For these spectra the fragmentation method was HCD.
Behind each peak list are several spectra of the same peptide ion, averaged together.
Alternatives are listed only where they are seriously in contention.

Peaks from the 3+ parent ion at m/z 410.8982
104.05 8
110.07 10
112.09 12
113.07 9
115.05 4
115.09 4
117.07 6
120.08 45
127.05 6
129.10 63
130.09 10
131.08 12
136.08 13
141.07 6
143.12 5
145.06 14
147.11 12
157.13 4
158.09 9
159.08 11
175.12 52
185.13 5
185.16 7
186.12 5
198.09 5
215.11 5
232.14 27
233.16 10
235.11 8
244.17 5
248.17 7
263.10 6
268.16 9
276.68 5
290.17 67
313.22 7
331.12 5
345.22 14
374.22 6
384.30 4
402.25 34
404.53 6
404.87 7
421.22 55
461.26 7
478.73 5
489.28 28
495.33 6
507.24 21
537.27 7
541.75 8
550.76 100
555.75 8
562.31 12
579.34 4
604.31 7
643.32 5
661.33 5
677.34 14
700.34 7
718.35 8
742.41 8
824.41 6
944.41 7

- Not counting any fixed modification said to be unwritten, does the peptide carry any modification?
  No, there is none to report.

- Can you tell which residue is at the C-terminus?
  Arginine, i.e. R.

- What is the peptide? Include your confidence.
  KALVTGGDSGIGR [firm, 99%]

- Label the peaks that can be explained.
  112.09 -> immonium R-NH3; 158.09 -> y1-NH3; 175.12 -> y1; 215.11 -> y2-NH3; 232.14 -> y2; 248.17 -> b5-H2O++; 276.68 -> b6-H2O++; 313.22 -> b3; 331.12 -> internal-TGGD; 345.22 -> y3; 402.25 -> y4; 489.28 -> y5; 495.33 -> b5-H2O; 604.31 -> y6; 643.32 -> y7-H2O; 661.33 -> y7; 700.34 -> y8-H2O; 718.35 -> y8; 742.41 -> b8

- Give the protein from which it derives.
  Uncharacterized oxidoreductase YghA (yghA, P0AG84), residues 51 to 63.

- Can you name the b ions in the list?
  b3 and b8.